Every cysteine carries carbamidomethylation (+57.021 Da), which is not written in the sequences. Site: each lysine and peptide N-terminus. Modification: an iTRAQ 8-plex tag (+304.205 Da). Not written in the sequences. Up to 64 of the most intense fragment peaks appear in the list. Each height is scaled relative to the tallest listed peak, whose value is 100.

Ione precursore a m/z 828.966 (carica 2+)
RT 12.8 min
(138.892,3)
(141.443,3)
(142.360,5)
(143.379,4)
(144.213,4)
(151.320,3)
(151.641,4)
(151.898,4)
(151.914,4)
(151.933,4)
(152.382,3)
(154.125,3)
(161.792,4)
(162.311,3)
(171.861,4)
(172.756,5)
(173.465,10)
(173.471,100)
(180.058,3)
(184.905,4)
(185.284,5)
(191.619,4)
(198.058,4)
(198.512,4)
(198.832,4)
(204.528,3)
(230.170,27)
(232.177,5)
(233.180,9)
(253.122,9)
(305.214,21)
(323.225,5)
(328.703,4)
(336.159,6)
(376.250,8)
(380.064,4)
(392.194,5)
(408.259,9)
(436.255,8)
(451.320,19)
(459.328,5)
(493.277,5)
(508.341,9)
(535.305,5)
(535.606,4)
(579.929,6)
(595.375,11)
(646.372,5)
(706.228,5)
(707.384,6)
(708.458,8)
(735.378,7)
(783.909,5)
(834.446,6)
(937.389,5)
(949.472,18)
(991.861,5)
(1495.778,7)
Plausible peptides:
1. MGAGNVDISGK (prob. 0.99)
Mods: only the fixed ones | Precursor neutral mass: 1655.917 Da | Stretches of unproven order: A3-N5
Matched peaks:
ion	m/z
y1	451.320
y2	508.341
y3	595.375
y4	708.458
b1	436.255
b2	493.277
b5	735.378
b6	834.446
b7	949.472
a1	408.259
a5	707.384
intact tag	305.214

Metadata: Sample source (organism): Saccharomyces cerevisiae. The study presents a quality control platform for isobaric-tag (TMTpro) quantification built on a Triple Knock-Out yeast digest standard, in which knockout channels reveal ratio compression from ion interference. Labelled standard digests are acquired with different acquisition methods to compare interference and instrument performance. Yeast digests labelled with TMTpro following the SL-TMT protocol; analysed on Orbitrap Fusion/Fusion Lumos by real-time search SPS-MS3 or high-resolution MS2. Protease: trypsin. Fragmentation was done with HCD.